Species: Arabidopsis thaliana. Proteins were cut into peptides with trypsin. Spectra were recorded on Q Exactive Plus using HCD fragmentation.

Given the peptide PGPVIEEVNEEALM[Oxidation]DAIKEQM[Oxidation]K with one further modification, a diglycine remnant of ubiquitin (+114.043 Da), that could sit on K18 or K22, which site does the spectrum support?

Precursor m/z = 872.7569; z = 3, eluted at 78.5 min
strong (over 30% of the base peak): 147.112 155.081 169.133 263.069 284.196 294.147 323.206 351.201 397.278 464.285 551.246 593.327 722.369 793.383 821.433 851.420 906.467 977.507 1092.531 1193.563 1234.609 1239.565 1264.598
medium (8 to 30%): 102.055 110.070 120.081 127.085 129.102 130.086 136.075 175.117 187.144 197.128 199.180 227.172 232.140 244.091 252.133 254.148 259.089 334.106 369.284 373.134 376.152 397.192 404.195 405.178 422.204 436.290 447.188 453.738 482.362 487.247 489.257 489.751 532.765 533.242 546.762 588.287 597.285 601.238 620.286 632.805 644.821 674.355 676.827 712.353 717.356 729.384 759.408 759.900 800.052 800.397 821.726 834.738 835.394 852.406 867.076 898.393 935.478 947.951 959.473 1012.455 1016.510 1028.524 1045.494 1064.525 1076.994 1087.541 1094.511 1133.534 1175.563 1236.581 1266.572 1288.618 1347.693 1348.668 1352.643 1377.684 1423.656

The modification is assigned to K18: PGPVIEEVNEEALM[Oxidation]DAIK[GG]EQM[Oxidation]K. The ions y1 at 147.112, y2 at 294.147 and y4 at 551.246 fit K18 and not K22.

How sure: 99%
Identified fragments: 102.055 is Imm-E | 127.085 is a2 | 129.102 is y1-H2O | 130.086 is y1-NH3 | 147.112 is y1 | 155.081 is b2 | 169.133 is internal-PV-CO | 197.128 is internal-PV | 244.091 is internal-NE | 252.133 is b3 | 254.148 is internal-GPV | 263.069 is internal-M[Oxidation]D | 294.147 is y2 | 323.206 is a4 | 334.106 is internal-M[Oxidation]DA | 351.201 is b4 | 373.134 is internal-NEE | 376.152 is internal-LM[Oxidation]D | 397.192 is y5^2 | 404.195 is y3-H2O | 405.178 is y3-NH3 | 422.204 is y3 | 436.290 is a5 | 447.188 is internal-ALM[Oxidation]D | 453.738 is y6^2 | 464.285 is b5 | 487.247 is y4-CH4SO | 489.257 is y7^2 | 533.242 is y4-H2O | 551.246 is y4 | 588.287 is y9-CH4SO^2 | 593.327 is b6 | 620.286 is y9^2 | 676.827 is y10^2 | 712.353 is y11^2 | 722.369 is b7 | 729.384 is y5-CH4SO | 793.383 is y5 | 821.433 is b8 | 851.420 is parent-CH4SO^3 | 867.076 is parent-NH3^3 | 906.467 is y6 | 935.478 is b9 | 947.951 is y15^2 | 977.507 is y7 | 1064.525 is b10 | 1076.994 is y17^2 | 1092.531 is y8 | 1133.534 is y18^2 | 1175.563 is b11-H2O | 1193.563 is b11 | 1239.565 is y9 | 1264.598 is b12 | 1352.643 is y10 | 1377.684 is b13